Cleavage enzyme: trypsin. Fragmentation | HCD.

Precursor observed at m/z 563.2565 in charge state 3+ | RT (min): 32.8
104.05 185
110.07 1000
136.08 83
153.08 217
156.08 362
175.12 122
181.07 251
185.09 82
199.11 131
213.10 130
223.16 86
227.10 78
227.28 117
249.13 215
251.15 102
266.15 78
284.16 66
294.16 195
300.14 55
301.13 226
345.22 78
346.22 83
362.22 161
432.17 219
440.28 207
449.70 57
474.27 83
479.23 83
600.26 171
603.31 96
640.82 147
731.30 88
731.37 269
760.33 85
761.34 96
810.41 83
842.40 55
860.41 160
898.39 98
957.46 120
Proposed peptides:
#1 YHMPAMPEGAEEGIR, 99%
Modified residues: none
Molecular formula: C72H110N20O23S2
Intensity explained: 53%
Bond coverage: 10 of 14
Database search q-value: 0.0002
Neutral mass: 1686.748 Da
Termini: one end was not made by the enzyme
Residues whose order the peaks leave open: Y1-H2, P4-A5, G9-A10, G13-I14
Fragment assignments: {"110.07": "immonium H", "731.37": "y7", "301.13": "b2", "432.17": "b3", "104.05": "immonium M", "600.26": "b5", "860.41": "y8", "199.11": "int. PE-CO", "175.12": "y1", "957.46": "y9", "603.31": "y5", "731.30": "b6", "136.08": "immonium Y", "474.27": "y4", "479.23": "y9^2+", "227.10": "int. PE", "345.22": "y3", "842.40": "y8-H2O", "300.14": "int. MPA"}